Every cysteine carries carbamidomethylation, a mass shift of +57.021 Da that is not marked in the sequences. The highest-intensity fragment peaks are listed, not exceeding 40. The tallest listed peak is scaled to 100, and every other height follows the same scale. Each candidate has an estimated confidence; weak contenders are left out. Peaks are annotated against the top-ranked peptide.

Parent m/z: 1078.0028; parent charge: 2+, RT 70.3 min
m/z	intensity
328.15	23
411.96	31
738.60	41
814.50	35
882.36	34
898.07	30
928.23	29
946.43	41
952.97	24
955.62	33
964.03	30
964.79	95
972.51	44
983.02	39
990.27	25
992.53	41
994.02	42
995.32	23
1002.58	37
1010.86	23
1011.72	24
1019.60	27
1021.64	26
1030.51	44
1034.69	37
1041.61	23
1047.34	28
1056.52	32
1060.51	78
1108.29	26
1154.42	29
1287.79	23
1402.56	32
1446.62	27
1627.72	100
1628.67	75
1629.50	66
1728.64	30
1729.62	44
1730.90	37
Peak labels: b3 = 328.15 | y14^2+ = 814.50 | y17^2+ = 964.03 | y9 = 992.53 | y18-H2O^2+ = 1019.60 | y14 = 1627.72 | y14 isotope = 1628.67 | y15 = 1728.64
Matches:
1. VEVVTPEDYMGDVM(+15.99)GDLNR: good, 85%
PTMs: oxidation on M14 | Formula: C90H143N23O34S2 | Theoretical neutral mass: 2153.9609 Da | Mass error: +14.0 ppm | Backbone bonds with an ion: 5 of 18 | Precursor neutral mass: 2153.991 Da

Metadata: Protease for the digest: trypsin. Peptides were fragmented with CID and the spectra were recorded on Orbitrap Fusion. Fragment m/z values are accurate only to about 0.5.